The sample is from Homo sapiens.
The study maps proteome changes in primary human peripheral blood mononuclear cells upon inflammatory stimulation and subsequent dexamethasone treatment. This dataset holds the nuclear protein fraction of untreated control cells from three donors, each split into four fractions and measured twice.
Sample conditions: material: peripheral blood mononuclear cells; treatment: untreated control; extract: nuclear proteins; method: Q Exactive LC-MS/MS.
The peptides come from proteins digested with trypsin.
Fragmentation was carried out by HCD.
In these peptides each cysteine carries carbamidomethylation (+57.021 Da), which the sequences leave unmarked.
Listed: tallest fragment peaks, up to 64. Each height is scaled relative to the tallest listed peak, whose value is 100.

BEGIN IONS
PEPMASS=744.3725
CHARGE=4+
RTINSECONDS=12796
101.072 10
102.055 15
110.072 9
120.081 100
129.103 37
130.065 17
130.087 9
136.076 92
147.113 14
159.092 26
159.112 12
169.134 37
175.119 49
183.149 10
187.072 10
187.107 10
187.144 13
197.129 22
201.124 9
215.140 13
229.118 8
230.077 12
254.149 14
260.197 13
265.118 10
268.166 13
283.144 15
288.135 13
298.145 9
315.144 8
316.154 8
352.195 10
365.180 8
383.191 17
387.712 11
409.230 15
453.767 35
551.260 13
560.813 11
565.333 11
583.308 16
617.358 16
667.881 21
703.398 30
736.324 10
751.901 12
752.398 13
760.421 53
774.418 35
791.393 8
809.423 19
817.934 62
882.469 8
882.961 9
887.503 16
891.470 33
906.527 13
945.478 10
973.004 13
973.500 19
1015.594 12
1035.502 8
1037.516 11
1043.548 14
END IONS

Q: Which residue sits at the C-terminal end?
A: Arginine (R)

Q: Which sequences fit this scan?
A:
- EGITWQSVEYFN[+0.9840]NATIVDLVERPHR (0.95)

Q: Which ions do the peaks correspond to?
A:
101.072  Q immonium
102.055  a1
110.072  H immonium
120.081  F immonium
136.076  Y immonium
159.092  W immonium
159.112  int(SV-28)
175.119  y1
187.072  b2
187.107  int(SV)
187.144  int(IT-28)
197.129  int(IT-18)
201.124  int(VE-28)
215.140  int(IT)
229.118  int(VE)
230.077  int(N[+0.9840]N)
288.135  int(TW)
315.144  int(WQ)
383.191  b4-18
409.230  y3
453.767  y7^2
560.813  y9^2
565.333  y4
617.358  y10^2
667.881  y11^2
703.398  y12^2
751.901  y13-17^2
752.398  y13-17^2 13C
760.421  y13^2
809.423  y14-17^2
817.934  y14^2
882.469  y15-18^2
882.961  y15-17^2
891.470  y15^2
906.527  y7
973.004  y16^2
973.500  y16^2 13C
1037.516  y17^2

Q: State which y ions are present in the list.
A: y1, y3, y4, y7, y9, y10, y11, y12, y13, y14, y15, y16 and y17.